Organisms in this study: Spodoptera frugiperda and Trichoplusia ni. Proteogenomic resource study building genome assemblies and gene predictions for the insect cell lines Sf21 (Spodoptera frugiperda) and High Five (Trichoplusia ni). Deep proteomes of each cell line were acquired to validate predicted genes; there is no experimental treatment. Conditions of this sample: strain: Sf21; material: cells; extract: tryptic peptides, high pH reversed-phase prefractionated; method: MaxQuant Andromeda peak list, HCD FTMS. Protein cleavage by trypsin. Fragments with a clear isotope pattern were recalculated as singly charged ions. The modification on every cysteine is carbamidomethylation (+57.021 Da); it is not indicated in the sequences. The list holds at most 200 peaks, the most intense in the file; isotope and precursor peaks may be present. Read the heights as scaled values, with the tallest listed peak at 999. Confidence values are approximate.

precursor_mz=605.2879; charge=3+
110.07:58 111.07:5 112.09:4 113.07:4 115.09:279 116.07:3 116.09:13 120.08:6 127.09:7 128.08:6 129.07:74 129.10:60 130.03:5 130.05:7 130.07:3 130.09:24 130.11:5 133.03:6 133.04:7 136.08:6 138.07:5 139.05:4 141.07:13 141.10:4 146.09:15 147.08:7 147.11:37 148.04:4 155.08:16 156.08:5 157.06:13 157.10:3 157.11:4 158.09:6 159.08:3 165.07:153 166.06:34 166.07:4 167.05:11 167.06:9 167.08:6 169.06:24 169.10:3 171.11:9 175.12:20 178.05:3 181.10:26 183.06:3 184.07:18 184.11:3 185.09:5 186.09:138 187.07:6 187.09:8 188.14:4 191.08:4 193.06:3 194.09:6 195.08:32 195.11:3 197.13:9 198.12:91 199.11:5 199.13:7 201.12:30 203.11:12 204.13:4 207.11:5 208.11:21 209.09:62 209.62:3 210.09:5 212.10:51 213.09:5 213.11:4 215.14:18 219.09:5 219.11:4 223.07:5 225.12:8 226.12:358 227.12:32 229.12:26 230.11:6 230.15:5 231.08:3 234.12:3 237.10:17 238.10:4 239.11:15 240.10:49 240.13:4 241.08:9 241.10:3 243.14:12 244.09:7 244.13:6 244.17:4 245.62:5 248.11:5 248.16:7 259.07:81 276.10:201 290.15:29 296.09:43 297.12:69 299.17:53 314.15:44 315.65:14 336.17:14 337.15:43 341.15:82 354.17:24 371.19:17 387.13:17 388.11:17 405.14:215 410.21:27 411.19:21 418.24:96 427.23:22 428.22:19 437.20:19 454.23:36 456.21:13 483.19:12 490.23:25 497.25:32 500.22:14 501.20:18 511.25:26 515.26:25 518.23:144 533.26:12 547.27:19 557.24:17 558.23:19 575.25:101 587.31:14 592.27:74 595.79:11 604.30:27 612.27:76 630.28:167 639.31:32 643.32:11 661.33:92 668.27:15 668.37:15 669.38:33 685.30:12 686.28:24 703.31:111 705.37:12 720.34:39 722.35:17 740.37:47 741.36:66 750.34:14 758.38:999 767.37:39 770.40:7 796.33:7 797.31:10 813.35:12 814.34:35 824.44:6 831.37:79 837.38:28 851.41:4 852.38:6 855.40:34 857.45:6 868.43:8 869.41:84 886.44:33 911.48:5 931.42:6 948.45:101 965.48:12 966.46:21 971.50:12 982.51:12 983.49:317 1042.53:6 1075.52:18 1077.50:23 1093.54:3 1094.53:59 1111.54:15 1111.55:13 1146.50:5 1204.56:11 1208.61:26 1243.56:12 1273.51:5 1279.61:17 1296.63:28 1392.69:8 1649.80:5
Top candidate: M[Oxidation]QELGQQPQPGADRDK (0.99)
PTMs: oxidation on M1
Elemental formula: C73H120N24O28S
Monoisotopic mass: 1812.8425 Da
Precursor mass error: -0.3 ppm
Cleavages seen: 12 of 15
Precursor neutral mass: 1812.842 Da
Residues whose order the peaks leave open: M1-Q2, G11-A12, R14-D15
Matched peaks: 147.11 -> y1, 418.24 -> y3, 209.62 -> y3²⁺, 533.26 -> y4, 661.33 -> y6, 758.38 -> y7, 886.44 -> y8, 983.49 -> y9, 1111.55 -> y10, 1296.63 -> y12, 276.10 -> b2, 405.14 -> b3, 518.23 -> b4, 575.25 -> b5, 703.31 -> b6, 831.37 -> b7, 129.10 -> y1-H2O, 130.09 -> y1-NH3, 244.13 -> y2-H2O, 515.26 -> y4-H2O, 643.32 -> y6-H2O, 740.37 -> y7-H2O, 741.36 -> y7-NH3, 868.43 -> y8-H2O, 869.41 -> y8-NH3, 965.48 -> y9-H2O, 966.46 -> y9-NH3, 1093.54 -> y10-H2O, 1094.53 -> y10-NH3, 547.27 -> y10-H2O²⁺, 1279.61 -> y12-NH3, 1392.69 -> y13-NH3, 1649.80 -> y15-NH3, 212.10 -> b2-CH4SO, 259.07 -> b2-NH3, 341.15 -> b3-CH4SO, 387.13 -> b3-H2O, 388.11 -> b3-NH3, 454.23 -> b4-CH4SO, 500.22 -> b4-H2O, 501.20 -> b4-NH3, 511.25 -> b5-CH4SO, 557.24 -> b5-H2O, 558.23 -> b5-NH3, 639.31 -> b6-CH4SO, 685.30 -> b6-H2O, 686.28 -> b6-NH3, 767.37 -> b7-CH4SO, 813.35 -> b7-H2O, 814.34 -> b7-NH3, 248.11 -> a2, 490.23 -> a4, 127.09 -> PG-CO internal, 129.07 -> GA internal, 155.08 -> PG internal, 158.09 -> GQ-CO internal, 159.08 -> AD-CO internal, 171.11 -> LG internal, 186.09 -> GQ internal, 187.07 -> AD internal, 198.12 -> QP-CO internal, 215.14 -> EL-CO internal, 225.12 -> EL-H2O internal, 226.12 -> QP internal, 243.14 -> EL internal, 244.09 -> GAD internal, 299.17 -> LGQ internal, 314.15 -> GQQ internal, 371.19 -> QEL internal, 427.23 -> LGQQ internal, 428.22 -> QELG internal, 497.25 -> PGADR internal, 612.27 -> PGADRD internal, 112.09 -> imm R-NH3, 187.09 -> GQ internal 13C, 199.13 -> QP-CO internal 13C, 213.11 -> b2-CH4SO 13C, 227.12 -> QP internal 13C